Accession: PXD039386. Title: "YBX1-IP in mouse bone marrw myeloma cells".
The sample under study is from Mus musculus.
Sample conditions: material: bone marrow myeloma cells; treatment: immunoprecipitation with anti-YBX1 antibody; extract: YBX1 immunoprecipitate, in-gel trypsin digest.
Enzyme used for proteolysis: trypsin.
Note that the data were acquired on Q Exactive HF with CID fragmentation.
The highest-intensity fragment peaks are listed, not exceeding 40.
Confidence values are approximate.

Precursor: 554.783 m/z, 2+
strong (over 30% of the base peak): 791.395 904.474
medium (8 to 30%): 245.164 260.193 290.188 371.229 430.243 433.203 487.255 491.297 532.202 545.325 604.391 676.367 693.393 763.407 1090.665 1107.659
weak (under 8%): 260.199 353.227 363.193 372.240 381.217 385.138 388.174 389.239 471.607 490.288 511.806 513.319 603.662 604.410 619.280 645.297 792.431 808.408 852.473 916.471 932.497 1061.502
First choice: [+57.0215]-FLDWTELK
Match probability: 0.90
Mods: carbamidomethylation on the N-terminus | Molecular formula: C53H77N11O15 | Theoretical neutral mass: 1107.5601 Da | Cleavages seen: 6 of 7 | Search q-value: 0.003 | Protein: Supervillin (Svil, Q8K4L3) | Location: 1635-1642 | Protein's organism: Mus musculus | Precursor neutral mass: 1107.551 Da | Order taken from the database: L7-K8
Fragment assignments: y6 at 791.40, y7 at 904.47, y5 at 676.37, a2 at 290.19, internal-DWTE at 532.20, y3-H2O at 371.23, b3 at 433.20, y3 at 389.24, b4 at 619.28, y2 at 260.20, y4 at 490.29